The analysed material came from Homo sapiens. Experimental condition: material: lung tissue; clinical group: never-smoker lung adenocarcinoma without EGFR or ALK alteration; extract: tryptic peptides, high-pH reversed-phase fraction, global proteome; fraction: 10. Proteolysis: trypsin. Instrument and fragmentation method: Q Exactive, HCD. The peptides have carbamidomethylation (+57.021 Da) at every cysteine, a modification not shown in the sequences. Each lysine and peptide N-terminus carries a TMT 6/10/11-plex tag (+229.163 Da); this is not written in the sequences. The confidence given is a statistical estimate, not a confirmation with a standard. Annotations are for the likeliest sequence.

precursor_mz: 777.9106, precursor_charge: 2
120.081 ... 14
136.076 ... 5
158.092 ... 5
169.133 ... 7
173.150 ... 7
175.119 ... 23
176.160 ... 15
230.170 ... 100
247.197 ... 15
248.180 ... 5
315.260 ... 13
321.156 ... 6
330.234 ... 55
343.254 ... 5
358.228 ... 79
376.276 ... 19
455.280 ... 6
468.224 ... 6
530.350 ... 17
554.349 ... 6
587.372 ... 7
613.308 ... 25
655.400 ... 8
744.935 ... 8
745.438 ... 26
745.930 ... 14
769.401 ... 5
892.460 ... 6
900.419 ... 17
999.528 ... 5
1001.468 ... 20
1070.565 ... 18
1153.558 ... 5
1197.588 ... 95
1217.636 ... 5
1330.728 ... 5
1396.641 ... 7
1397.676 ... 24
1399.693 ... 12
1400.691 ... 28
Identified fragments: {"whole tag": 230.170, "y11": 1197.588, "b1": 358.228, "a1": 330.234, "y5": 613.308, "y1": 175.119, "y9": 1001.468, "b9": 1070.565, "y8": 900.419, "imm. F": 120.081, "b4": 655.400, "y3-NH3": 468.224, "y2-NH3": 321.156, "b2": 455.280, "b3": 554.349, "precursor-NH3++": 769.401, "b10": 1217.636, "imm. Y": 136.076, "y1-NH3": 158.092, "b8": 999.528}
First choice: QPVTGTEGAFYR
Match confidence: 99%
Alternatives: n/a
Elemental formula: C67[13C]4H108N17[15N]O21 | Theoretical neutral mass: 1553.8041 Da | Precursor error: +1.6 ppm | Intensity explained: 67% | Bond coverage: 9 of 11 | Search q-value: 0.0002 | Species: Homo sapiens